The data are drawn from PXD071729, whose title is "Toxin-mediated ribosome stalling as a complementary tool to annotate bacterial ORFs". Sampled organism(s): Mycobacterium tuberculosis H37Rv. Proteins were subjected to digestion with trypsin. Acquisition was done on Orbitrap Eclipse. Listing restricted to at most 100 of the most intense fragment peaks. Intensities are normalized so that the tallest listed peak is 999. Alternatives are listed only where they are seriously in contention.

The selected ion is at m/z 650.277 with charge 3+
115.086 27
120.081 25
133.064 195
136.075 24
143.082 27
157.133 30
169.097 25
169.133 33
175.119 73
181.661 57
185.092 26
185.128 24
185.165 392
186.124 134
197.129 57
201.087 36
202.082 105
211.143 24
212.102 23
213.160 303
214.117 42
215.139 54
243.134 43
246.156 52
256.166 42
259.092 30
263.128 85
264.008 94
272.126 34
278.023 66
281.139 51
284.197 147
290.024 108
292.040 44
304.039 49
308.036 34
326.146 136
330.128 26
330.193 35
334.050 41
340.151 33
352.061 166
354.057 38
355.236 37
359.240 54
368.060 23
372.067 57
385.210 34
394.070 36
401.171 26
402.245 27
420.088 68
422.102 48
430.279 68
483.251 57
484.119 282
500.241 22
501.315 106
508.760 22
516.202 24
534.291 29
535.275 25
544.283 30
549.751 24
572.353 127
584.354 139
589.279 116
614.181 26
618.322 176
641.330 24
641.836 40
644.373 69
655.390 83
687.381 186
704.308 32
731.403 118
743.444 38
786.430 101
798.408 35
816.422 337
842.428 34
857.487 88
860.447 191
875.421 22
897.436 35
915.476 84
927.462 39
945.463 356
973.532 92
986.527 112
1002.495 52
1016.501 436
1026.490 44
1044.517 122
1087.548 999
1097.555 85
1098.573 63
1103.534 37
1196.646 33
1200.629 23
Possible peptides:
#1 EIDAGPTNNWM[+15.9949]DPGEMR | very likely
Mods: oxidation on M11
Monoisotopic mass: 1947.8091 Da
Matched intensity: 4%
Bonds covered: 4 of 16
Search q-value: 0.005
Species: Mycobacterium tuberculosis
Fragment assignments: 175.119 [y1], 215.139 [a2], 243.134 [b2], 340.151 [b3-H2O], 589.279 [y5], 704.308 [y6]
Apparently also in the isolation window: VLAAEEDAAALAR/2 at m/z 650.35, with 213.160 [b2], 246.156 [y2], 284.197 [b3], 355.236 [b4], 359.240 [y3], 430.279 [y4], 501.315 [y5], 572.353 [y6], 687.381 [y7], 816.422 [y8], 945.463 [y9], 1016.501 [y10], 1200.629 [y12]